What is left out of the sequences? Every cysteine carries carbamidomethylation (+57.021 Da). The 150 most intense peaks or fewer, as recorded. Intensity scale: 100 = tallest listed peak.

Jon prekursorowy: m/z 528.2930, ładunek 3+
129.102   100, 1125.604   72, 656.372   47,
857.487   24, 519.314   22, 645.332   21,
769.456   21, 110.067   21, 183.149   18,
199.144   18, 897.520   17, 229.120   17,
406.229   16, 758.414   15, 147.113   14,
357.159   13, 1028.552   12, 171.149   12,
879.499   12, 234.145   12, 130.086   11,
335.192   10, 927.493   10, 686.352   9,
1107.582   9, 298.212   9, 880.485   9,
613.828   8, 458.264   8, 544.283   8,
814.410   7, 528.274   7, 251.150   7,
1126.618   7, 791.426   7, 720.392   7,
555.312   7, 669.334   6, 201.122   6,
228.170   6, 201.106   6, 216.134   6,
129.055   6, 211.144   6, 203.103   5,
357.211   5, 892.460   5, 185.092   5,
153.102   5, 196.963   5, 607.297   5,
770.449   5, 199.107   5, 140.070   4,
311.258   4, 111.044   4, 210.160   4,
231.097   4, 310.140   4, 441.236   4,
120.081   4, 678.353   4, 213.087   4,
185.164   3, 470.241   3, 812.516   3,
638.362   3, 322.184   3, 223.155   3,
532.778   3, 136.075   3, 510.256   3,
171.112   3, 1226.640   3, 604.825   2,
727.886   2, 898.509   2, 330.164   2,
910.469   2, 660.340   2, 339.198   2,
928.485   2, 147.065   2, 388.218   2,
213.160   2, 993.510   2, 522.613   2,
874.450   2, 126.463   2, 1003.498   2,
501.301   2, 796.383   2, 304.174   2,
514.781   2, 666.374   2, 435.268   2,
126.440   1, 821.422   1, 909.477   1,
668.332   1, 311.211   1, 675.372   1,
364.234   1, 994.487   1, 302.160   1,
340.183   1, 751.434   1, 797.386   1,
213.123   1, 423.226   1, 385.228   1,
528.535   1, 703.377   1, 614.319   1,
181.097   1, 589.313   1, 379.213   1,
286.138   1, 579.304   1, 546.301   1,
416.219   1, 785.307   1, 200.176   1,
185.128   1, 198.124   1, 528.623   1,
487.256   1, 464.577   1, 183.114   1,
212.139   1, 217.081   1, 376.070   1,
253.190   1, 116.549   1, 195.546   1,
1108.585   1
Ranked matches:
1. KVETPMQLHLATSK 99%
Calculated monoisotopic mass: 1581.8549 Da
Matched intensity: 67%
Bond coverage: 13 of 13
Protein match: Fatty acid synthase subunit beta (SMACR_00840, A0A8S8ZKQ6)
Location: 1450-1463
Organism: Sordaria macrospora
Measured neutral mass: 1581.857 Da
Labelled peaks: y1-H2O = 129.102, y1-NH3 = 130.086, y1 = 147.113, int TP-CO = 171.112, int TP-H2O = 181.097, int LA = 185.128, int TP = 199.107, a2 = 200.176, int VE-CO = 201.122, int ET-CO = 203.103, b2-H2O = 210.160, b2-NH3 = 211.144, int ET-H2O = 213.087, y2-H2O = 216.134, int LH-CO = 223.155, b2 = 228.170, int VE = 229.120, int ET = 231.097, y2 = 234.145, int LH = 251.150, int HLA = 322.184, int VET = 330.164, y3 = 335.192, b3-H2O = 339.198, b3-NH3 = 340.183, int PMQ = 357.159, b3 = 357.211, int LHL = 364.234, y7^2 = 385.228, y4-H2O = 388.218, y4 = 406.229, int LHLA = 435.268, b4-NH3 = 441.236, b4 = 458.264, int PMQL = 470.241, y5-H2O = 501.301, y9^2 = 514.781, y5 = 519.314, precursor-NH3^3 = 522.613, b9^2 = 532.778, b5 = 555.312, y11-H2O^2 = 604.825, int PMQLH = 607.297, y11^2 = 613.828, y6-H2O = 638.362, y6 = 656.372, b6-H2O = 668.332, b6-NH3 = 669.334, b12^2 = 675.372, y12^2 = 678.353, b6 = 686.352, y13^2 = 727.886, y7-H2O = 751.434, y7 = 769.456, b7 = 814.410, y8-H2O = 879.499, y8-NH3 = 880.485, y8 = 897.520, b8-H2O = 909.477, b8-NH3 = 910.469, b8 = 927.493, y9 = 1028.552, y10-H2O = 1107.582, y10-H2O isotope = 1108.585, y10 = 1125.604, y11 = 1226.640
Probable co-eluting peptide: VVVITGASGPR, charge 2, m/z 528.31; its peaks: b2 = 199.144, b3 = 298.212, y6 = 544.283, y7 = 645.332, y8 = 758.414, y9 = 857.487

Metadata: Sample organism: Sordaria macrospora. The sample: strain: R19027 (wild type); genotype: wild type; genome: PRJNA391581; material: mycelium; time: 7 days; medium: BMM liquid medium; method: trypsin digestion, pH 8. Enzymatic digestion was performed using trypsin.